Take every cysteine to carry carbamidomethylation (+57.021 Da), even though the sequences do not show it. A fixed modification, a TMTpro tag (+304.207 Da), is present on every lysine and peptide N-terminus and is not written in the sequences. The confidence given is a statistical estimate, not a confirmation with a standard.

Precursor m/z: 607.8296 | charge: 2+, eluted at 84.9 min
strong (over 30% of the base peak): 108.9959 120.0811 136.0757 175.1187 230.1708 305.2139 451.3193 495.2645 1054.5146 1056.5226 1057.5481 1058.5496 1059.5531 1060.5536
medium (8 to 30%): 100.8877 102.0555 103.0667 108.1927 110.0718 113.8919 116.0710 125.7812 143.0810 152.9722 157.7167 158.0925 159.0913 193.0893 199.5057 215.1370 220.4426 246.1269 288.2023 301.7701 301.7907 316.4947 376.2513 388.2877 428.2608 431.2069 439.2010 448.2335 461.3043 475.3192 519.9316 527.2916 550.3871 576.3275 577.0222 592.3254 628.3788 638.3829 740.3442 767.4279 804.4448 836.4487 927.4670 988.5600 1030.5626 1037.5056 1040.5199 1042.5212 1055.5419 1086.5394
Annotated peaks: 175.1187 [y1] | 288.2023 [y2] | 448.2335 [y3] | 740.3442 [y5] | 376.2513 [b1] | 475.3192 [b2] | 638.3829 [b3] | 767.4279 [b4] | 158.0925 [y1-NH3] | 431.2069 [y3-NH3] | 102.0555 [imm. E] | 136.0757 [imm. Y] | 305.2139 [intact tag]
Candidates, best first:
1) AVYECLR, 99%
PTMs: only the fixed ones; Elemental formula: C47[13C]7H88N12[15N]2O15S; Monoisotopic mass: 1213.6450 Da; Backbone bonds with an ion: 6 of 6; Neutral mass: 1213.645 Da; Stretches of unproven order: none

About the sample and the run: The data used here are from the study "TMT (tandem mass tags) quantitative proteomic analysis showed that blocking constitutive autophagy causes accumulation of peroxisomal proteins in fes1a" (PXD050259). The specimen is from Arabidopsis thaliana. Recorded for this sample: material: seedlings; medium: MS solid medium. Proteins were proteolysed with trypsin. Acquisition details: instrument Q Exactive HF, fragmentation HCD.